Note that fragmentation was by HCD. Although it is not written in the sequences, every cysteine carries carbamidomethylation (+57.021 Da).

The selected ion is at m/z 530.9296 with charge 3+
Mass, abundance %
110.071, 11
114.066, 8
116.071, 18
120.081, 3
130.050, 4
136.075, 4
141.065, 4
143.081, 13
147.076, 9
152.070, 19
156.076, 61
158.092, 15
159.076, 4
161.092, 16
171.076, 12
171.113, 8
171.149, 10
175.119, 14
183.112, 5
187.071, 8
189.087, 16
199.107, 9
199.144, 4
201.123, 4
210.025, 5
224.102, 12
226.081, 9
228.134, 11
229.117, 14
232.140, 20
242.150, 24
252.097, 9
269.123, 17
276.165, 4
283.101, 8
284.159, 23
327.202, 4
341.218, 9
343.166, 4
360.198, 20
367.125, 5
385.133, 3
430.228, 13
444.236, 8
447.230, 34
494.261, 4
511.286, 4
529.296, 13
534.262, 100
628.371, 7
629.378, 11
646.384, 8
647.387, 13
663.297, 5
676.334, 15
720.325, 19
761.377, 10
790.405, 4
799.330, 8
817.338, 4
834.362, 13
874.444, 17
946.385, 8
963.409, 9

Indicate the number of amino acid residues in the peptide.
It has 15 residues.

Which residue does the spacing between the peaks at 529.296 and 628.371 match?
The residue matching the gap of 99.075 is valine (V), residue mass 99.068.

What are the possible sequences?
* STIQVVENGESSQGR	99%

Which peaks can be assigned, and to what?
mz,ion
158.092,y1-NH3
159.076,internal-GE-CO
161.092,a2
171.076,b2-H2O
171.149,internal-VV-CO
175.119,y1
187.071,internal-GE
189.087,b2
199.144,internal-VV
201.123,internal-VE-CO
228.134,internal-QV
229.117,internal-VE
232.140,y2
242.150,internal-IQ
284.159,b3-H2O
327.202,internal-QVV
341.218,internal-IQV
360.198,y3
430.228,b4
447.230,y4
511.286,b5-H2O
529.296,b5
534.262,y5
628.371,b6
663.297,y6
720.325,y7
817.338,y8-NH3
834.362,y8
946.385,y9-NH3
963.409,y9

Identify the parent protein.
Uromodulin (UMOD, P07911), residues 533 to 547.

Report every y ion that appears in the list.
y1, y2, y3, y4, y5, y6, y7, y8 and y9.

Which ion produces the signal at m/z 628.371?
The peak at m/z 628.371 is assigned to b6, which represents the first 6 residues (STIQVV), charge 1+.